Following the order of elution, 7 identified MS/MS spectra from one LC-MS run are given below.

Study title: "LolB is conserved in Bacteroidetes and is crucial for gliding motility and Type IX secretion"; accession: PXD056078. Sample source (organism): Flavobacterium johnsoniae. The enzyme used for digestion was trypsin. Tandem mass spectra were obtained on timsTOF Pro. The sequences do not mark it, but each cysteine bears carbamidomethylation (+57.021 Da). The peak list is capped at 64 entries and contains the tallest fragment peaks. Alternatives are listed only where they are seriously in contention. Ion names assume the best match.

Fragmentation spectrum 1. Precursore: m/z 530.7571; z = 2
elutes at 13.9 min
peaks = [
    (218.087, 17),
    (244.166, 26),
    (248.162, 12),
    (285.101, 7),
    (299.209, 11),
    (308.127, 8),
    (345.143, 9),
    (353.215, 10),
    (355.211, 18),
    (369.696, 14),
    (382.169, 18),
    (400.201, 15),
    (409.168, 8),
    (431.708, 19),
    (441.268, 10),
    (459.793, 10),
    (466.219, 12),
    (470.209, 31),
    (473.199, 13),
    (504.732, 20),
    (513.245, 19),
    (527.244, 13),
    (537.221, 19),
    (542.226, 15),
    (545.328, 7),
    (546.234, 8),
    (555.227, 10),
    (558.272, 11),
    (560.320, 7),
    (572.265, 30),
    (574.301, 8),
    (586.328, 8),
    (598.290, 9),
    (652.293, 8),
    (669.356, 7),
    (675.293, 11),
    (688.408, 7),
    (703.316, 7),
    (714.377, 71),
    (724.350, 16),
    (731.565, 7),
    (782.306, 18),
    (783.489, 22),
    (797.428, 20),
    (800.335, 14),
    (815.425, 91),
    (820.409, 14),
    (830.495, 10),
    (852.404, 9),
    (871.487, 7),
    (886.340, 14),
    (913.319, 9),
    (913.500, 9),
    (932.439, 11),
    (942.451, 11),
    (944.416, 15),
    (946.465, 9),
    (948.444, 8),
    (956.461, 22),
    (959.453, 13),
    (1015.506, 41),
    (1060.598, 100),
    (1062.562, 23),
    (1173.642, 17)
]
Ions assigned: 244.17 -> y_2 +PK | 714.38 -> y_6 | 815.43 -> y_7 +T | 946.47 -> y_8 +M | 473.20 -> int(TQEN)
Sequence: NMTQENVPK
Est. probability: 99%
Calculated monoisotopic mass: 1059.5019 Da | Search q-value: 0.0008 | Residues the ladder does not order: Q4-V7, P8-K9

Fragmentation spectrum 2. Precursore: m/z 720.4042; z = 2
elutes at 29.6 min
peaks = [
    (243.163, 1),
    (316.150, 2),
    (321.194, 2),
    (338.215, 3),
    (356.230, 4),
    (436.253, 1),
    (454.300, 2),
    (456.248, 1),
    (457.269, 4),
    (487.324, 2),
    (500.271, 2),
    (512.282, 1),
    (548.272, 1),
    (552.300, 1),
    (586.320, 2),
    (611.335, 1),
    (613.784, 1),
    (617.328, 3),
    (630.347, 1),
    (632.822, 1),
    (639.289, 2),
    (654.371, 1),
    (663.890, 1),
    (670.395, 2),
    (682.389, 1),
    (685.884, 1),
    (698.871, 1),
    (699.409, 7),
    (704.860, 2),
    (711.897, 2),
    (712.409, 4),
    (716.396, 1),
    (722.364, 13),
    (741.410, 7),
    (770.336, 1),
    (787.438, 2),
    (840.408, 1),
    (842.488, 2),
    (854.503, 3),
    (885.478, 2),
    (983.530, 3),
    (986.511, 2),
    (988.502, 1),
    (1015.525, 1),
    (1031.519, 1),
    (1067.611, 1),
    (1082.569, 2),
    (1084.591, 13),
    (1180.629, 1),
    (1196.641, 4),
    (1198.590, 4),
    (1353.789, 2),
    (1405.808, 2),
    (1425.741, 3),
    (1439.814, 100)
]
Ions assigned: 454.30 -> y_4 | 741.41 -> y_7 +GET | 854.50 -> y_8 +L | 983.53 -> y_9 +E | 1084.59 -> y_10 +T | 356.23 -> b_3 +NKL | 457.27 -> b_4 +T | 586.32 -> b_5 +E | 699.41 -> b_6 +L | 885.48 -> b_8 +GE | 986.51 -> b_9 +T | 1196.64 -> b_11 +PI | 1180.63 -> y_11-NH3 | 654.37 -> y_12-H2O++ | 338.22 -> b_3-H2O | 682.39 -> b_6-NH3 | 711.90 -> p-NH3++ | 1439.81 -> p
Sequence: NKLTELGETPIPK
Est. probability: 99%
Calculated monoisotopic mass: 1438.8031 Da | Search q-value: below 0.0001 | Protein: S-adenosylmethionine:tRNA ribosyltransferase-isomerase (queA, A5FMM5) | Residues: 146-158 | Taxon: Flavobacterium johnsoniae | Residues the ladder does not order: N1-L3, G7-E8, P10-I11, P12-K13

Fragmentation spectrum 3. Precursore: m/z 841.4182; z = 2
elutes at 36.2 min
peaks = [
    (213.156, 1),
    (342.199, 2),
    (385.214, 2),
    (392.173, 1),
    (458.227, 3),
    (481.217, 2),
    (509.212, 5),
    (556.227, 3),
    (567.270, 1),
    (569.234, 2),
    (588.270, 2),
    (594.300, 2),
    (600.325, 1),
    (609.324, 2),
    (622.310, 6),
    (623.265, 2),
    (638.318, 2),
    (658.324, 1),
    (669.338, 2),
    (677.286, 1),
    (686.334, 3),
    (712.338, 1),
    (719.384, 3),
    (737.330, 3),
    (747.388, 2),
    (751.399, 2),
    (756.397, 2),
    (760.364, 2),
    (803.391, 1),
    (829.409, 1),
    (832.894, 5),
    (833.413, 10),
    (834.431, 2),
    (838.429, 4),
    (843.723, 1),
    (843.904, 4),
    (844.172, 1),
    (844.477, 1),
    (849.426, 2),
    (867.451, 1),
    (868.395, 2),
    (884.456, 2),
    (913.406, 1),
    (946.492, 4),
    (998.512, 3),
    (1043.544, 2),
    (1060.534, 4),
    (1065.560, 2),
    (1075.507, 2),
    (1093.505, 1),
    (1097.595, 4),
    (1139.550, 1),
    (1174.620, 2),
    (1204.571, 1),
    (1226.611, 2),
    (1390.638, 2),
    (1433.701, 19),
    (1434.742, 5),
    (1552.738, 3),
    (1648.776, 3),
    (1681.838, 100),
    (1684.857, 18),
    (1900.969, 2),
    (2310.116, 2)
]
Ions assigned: 833.41 -> y_7 | 946.49 -> y_8 +L | 1060.53 -> y_9 +N | 509.21 -> b_4 | 849.43 -> b_7 +LNL | 481.22 -> a_4 | 832.89 -> p-NH3++ | 1681.84 -> p
Sequence: (pyro)-QHPYLNLDTNINTR
Est. probability: 90%
Calculated monoisotopic mass: 1680.8220 Da | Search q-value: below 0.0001 | Residues the ladder does not order: Q1-Y4, D8-R14

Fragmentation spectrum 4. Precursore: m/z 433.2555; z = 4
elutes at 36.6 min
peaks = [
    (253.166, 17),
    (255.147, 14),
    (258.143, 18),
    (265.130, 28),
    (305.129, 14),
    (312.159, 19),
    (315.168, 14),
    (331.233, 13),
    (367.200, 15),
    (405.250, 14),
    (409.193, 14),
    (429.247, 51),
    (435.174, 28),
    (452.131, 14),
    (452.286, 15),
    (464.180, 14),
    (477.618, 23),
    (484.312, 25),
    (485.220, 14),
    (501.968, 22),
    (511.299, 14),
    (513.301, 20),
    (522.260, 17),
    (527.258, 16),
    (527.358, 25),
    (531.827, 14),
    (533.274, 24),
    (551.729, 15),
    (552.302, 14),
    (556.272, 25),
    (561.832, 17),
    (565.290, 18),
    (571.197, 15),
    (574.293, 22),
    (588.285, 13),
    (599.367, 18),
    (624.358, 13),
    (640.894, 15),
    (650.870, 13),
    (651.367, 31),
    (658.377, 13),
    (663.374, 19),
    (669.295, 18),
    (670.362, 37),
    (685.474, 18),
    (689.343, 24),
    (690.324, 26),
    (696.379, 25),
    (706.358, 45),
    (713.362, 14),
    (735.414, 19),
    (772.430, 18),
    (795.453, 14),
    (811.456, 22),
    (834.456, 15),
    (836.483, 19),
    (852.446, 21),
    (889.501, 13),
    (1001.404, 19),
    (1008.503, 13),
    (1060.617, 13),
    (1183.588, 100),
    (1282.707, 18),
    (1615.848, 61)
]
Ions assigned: 429.25 -> y_4 | 706.36 -> y_6 +NY | 834.46 -> y_7 +K | 1060.62 -> y_9 +IL | 477.62 -> y_12+++ +IKE | 651.37 -> b_11++ | 315.17 -> y_3-NH3 | 650.87 -> y_11-NH3++
Sequence: LDAIKEILKNYPNAK
Est. probability: 90%
Calculated monoisotopic mass: 1728.9774 Da | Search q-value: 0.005 | Residues the ladder does not order: L1-A3, I4-E6, N10-Y11, P12-K15

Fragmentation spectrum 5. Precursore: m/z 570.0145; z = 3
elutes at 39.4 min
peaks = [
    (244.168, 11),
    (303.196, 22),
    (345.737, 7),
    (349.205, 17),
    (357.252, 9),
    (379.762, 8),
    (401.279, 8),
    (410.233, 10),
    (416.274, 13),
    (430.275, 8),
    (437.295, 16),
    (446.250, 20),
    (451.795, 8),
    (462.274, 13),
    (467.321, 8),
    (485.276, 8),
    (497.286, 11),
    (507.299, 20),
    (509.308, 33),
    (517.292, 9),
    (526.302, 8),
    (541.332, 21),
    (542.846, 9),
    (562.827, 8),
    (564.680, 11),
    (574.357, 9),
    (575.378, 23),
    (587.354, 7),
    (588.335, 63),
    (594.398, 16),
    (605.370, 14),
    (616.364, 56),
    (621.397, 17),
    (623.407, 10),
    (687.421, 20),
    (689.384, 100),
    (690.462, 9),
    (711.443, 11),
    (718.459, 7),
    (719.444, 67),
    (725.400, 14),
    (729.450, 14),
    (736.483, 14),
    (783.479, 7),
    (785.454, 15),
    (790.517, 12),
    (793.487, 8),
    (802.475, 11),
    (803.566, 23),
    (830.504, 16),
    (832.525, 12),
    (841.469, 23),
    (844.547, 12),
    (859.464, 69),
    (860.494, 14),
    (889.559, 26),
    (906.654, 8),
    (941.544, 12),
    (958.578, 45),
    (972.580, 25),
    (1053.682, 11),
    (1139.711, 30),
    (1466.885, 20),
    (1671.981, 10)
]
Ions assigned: 244.17 -> y_2 +PK | 517.29 -> y_5 +TAT | 588.34 -> y_6 +A | 689.38 -> y_7 +T | 802.48 -> y_8 +L | 972.58 -> y_10 +IG | 1466.89 -> y_15 | 736.48 -> b_7 | 785.45 -> y_8-NH3 | 841.47 -> y_9-H2O | 410.23 -> b_4-NH3 | 509.31 -> b_5-NH3 | 605.37 -> b_6-H2O | 303.20 -> b_6-H2O++ | 718.46 -> b_7-H2O | 719.44 -> b_7-NH3 | 832.53 -> b_8-NH3 | 416.27 -> b_8-H2O++ | 889.56 -> b_9-NH3
Sequence: QLGKVPIIGLTATATPK
Est. probability: 90%
Calculated monoisotopic mass: 1707.0295 Da | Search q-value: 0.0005 | Residues the ladder does not order: Q1-L2, G3-I7, I8-G9, T13-T15, P16-K17

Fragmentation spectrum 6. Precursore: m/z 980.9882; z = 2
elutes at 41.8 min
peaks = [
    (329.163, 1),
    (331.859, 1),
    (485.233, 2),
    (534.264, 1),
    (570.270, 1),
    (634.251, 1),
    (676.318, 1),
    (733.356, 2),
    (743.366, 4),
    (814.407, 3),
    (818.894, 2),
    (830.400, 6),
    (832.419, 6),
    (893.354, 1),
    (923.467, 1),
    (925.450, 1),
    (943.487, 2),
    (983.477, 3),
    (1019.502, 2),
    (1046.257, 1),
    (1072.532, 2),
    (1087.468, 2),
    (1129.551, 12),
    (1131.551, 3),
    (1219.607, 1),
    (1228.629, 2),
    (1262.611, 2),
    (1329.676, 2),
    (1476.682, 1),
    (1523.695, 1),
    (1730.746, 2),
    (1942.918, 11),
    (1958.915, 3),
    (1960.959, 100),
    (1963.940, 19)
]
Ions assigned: 743.37 -> y_6 | 830.40 -> y_7 +S | 943.49 -> y_8 +I | 1072.53 -> y_9 +E | 1129.55 -> y_10 +G | 1228.63 -> y_11 +V | 1329.68 -> y_12 +T | 485.23 -> b_5 | 733.36 -> b_7 +FT | 832.42 -> b_8 +V | 1131.55 -> b_11 +GEI | 814.41 -> b_8-H2O | 1960.96 -> p
Sequence: LGQDAFTVGEISPENIDR
Est. probability: 90%
Calculated monoisotopic mass: 1959.9538 Da | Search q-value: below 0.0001 | Protein: Ppx/GppA phosphatase (SAMN05444388_1023, A0A1M6XVZ3) | Residues: 46-63 | Taxon: Flavobacterium johnsoniae | Residues the ladder does not order: L1-A5, P13-R18

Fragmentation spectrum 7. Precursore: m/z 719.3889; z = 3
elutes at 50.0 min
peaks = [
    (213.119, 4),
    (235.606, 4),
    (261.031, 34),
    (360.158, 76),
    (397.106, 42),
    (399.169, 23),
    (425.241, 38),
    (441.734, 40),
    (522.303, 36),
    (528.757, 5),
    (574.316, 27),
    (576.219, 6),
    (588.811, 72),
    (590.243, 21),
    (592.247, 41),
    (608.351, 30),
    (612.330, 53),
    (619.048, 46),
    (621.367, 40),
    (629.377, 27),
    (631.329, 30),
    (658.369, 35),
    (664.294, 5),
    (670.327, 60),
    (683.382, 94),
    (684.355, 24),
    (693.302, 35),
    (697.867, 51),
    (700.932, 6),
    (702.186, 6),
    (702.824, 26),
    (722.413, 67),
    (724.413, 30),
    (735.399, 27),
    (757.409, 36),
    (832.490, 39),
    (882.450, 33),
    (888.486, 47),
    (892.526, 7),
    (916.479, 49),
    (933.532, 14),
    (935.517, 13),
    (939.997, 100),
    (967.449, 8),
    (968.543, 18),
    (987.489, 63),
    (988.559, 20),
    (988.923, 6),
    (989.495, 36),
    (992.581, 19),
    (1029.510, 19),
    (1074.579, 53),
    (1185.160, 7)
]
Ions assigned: 522.30 -> y_4 | 621.37 -> y_5 +V | 722.41 -> y_6 +T | 882.45 -> y_7 +C | 441.73 -> y_7++ | 1074.58 -> b_10 | 940.00 -> y_17-NH3++
Sequence: FIGIDKLTEGTVCTVLYAR
Est. probability: 90%
Calculated monoisotopic mass: 2155.1347 Da | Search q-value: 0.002 | Protein: Nucleotidyl transferase (Fjoh_0347, A5FN42) | Residues: 81-99 | Taxon: Flavobacterium johnsoniae | Residues the ladder does not order: F1-G10, T11-V12, L16-R19